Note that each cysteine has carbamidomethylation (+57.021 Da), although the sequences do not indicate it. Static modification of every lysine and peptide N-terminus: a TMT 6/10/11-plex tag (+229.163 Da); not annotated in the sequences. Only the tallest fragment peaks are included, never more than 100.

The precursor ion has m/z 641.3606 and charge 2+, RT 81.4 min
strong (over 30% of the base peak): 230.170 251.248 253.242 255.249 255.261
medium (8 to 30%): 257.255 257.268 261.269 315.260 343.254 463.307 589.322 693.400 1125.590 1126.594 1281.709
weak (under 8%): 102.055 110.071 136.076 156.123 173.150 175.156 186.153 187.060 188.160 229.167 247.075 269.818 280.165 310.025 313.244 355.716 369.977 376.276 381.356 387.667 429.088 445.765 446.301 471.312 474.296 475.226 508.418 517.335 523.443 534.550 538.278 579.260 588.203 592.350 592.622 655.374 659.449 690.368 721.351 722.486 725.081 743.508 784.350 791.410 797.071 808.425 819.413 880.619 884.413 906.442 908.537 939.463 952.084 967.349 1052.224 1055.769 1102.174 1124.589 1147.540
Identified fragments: 102.06: imm. E | 230.17: whole tag | 315.26: a1 | 343.25: b1 | 376.28: y1 | 446.30: a2 | 463.31: y2 | 474.30: b2 | 589.32: b3 | 592.35: y3 | 690.37: b4 | 693.40: y4 | 808.43: y5 | 819.41: b5 | 906.44: b6 | 939.46: y6 | 1281.71: precursor
Top candidate: IMDTESK - secure, 99%
Chemical formula: C49[13C]8H98N10[15N]2O18S; Matched intensity: 28%; Backbone bonds with an ion: 6 of 6; Precursor neutral mass: 1280.707 Da; Stretches of unproven order: none

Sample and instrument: The sample derives from Cyprinodon variegatus. The sample: run type: fraction series; material: liver; sex: male; TMT mix: 5 ethinyl estradiol 100 ng/L pools and 5 solvent control (DMSO) pools; time: 7 days exposure. Protease for the digest: trypsin. These spectra were measured on LTQ Orbitrap Elite.